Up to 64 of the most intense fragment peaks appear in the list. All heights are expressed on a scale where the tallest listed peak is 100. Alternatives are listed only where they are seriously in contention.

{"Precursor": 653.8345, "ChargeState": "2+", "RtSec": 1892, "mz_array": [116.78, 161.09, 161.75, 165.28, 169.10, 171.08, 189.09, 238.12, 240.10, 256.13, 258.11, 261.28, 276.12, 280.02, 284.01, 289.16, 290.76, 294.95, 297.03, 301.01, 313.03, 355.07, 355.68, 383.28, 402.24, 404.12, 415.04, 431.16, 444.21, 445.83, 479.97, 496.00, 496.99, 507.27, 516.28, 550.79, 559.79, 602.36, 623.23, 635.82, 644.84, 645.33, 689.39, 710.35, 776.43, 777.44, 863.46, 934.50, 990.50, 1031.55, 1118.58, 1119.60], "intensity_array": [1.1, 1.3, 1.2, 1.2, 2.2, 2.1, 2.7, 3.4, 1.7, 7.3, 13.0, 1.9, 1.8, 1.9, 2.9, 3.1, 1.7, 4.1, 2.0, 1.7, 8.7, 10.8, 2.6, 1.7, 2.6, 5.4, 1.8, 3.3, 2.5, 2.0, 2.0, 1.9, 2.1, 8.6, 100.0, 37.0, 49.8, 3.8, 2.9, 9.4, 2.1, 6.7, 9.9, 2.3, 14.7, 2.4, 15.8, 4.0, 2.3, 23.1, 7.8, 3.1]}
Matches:
- TSSPASSSSLLNR | 0.99
Modifications: none
Elemental formula: C52H91N17O22
Calculated mass: 1305.6525 Da
Precursor mass error: +1.5 ppm
Matched intensity: 79%
Species: Homo sapiens
Measured neutral mass: 1305.654 Da
Fragment matches:
* 289.16 = y(2)
* 402.24 = y(3)
* 602.36 = y(5)
* 689.39 = y(6)
* 776.43 = y(7)
* 863.46 = y(8)
* 934.50 = y(9)
* 1031.55 = y(10)
* 516.28 = y(10)++
* 1118.58 = y(11)
* 559.79 = y(11)++
* 189.09 = b(2)
* 276.12 = b(3)
* 444.21 = b(5)
* 507.27 = y(10)-H2O++
* 550.79 = y(11)-H2O++
* 171.08 = b(2)-H2O
* 258.11 = b(3)-H2O
* 161.09 = a(2)
* 644.84 = precursor-H2O++
* 645.33 = precursor-NH3++
* 169.10 = internal-PA
* 238.12 = internal-SPA-H2O
* 256.13 = internal-SPA

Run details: Species sampled: Homo sapiens. Fragmented using HCD.